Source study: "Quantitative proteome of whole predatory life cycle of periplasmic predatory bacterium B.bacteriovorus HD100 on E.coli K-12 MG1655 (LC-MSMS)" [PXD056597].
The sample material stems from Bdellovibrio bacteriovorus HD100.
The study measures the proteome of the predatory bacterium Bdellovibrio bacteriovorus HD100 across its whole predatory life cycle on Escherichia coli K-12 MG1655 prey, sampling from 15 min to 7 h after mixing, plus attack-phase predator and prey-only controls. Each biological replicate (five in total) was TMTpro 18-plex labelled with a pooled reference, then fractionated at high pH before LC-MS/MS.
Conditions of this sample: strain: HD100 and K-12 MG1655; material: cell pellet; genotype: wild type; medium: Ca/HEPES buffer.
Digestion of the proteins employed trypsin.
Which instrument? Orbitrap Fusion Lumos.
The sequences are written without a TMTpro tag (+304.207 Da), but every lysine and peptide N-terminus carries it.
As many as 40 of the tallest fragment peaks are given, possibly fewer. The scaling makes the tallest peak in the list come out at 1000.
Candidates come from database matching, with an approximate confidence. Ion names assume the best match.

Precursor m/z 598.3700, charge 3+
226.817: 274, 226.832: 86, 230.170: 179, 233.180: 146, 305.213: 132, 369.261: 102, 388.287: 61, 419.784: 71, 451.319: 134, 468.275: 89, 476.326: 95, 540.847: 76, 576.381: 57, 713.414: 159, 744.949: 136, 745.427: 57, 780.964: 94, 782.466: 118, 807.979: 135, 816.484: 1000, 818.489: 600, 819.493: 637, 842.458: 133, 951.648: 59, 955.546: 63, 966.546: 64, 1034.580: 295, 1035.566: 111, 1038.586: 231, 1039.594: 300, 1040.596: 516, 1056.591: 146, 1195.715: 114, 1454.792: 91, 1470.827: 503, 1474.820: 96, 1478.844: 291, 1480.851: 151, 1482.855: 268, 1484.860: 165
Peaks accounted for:
451.319: y_1
713.414: y_3
842.458: y_4
955.546: y_5
1056.591: y_6
369.261: b_1^2
419.784: b_2^2
951.648: b_3
476.326: b_3^2
540.847: b_4^2
1195.715: b_5
1038.586: y_6-H2O
305.213: tag ion
1039.594: y_6-H2O+i
Leading candidate: KTLEDFK
Assignment confidence: very strong
Other contenders: nothing close
PTMs: only the fixed ones | Monoisotopic mass: 1792.0916 Da | Cleavages seen: 6 of 6 | Source protein: Outer membrane protein (Bd2767, Q6MJK8) | Organism: Bdellovibrio bacteriovorus | Measured neutral mass: 1792.088 Da